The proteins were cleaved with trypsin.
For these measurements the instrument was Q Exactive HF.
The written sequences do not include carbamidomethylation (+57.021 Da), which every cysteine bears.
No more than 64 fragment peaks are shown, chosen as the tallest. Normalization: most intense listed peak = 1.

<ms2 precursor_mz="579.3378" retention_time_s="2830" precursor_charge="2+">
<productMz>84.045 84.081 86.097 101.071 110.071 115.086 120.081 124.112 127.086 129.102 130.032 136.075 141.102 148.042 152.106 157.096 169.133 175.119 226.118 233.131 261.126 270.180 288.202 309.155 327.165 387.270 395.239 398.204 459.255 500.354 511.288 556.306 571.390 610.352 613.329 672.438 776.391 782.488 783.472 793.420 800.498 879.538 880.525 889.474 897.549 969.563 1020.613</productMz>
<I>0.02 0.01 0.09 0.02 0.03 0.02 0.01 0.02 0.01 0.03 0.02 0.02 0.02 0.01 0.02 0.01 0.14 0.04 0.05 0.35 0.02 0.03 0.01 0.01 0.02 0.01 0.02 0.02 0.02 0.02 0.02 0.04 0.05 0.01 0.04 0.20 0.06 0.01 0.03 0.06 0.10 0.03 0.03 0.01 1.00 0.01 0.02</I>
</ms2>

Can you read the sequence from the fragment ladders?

The precursor sits at m/z 579.3378 with charge 2+, so the neutral mass is 1156.661 Da.

From the C-terminus, the y series, with water plus one proton (19.018) as its origin:
y1 175.119: +156.101 = R
y2 288.202: +113.083 = L/I
y3 387.270: +99.068 = V
y4 500.354: +113.084 = L/I
y5 571.390: +71.036 = A
y6 672.438: +101.048 = T
y7 800.498: +128.060 = Q
y8 897.549: +97.051 = P
Spacing between the final y ion and MH+: 260.12 = possibly L/I + M(+15.99), or P + Y (order not shown)

From these steps alone: [gap 260.12]PQTALVLR. Any L could be I.

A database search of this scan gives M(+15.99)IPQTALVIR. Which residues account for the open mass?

Gap 260.12 -> M(+15.99)I (260.119)
Its calculated mass is 1156.664 Da, and the precursor gives 1156.661.

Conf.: 99%
Peak identities: Imm-Q-NH3 = 84.045 | Imm-L/I = 86.097 | Imm-Q = 101.071 | y1 = 175.119 | internal PQ = 226.118 | a2 = 233.131 | b2 = 261.126 | y2 = 288.202 | internal PQT-H2O = 309.155 | internal PQT = 327.165 | y3 = 387.270 | internal PQTA = 398.204 | y4 = 500.354 | internal PQTAL = 511.288 | y5 = 571.390 | internal PQTALV = 610.352 | y6 = 672.438 | y7-H2O = 782.488 | y7-NH3 = 783.472 | y7 = 800.498 | y8-H2O = 879.538 | y8-NH3 = 880.525 | y8 = 897.549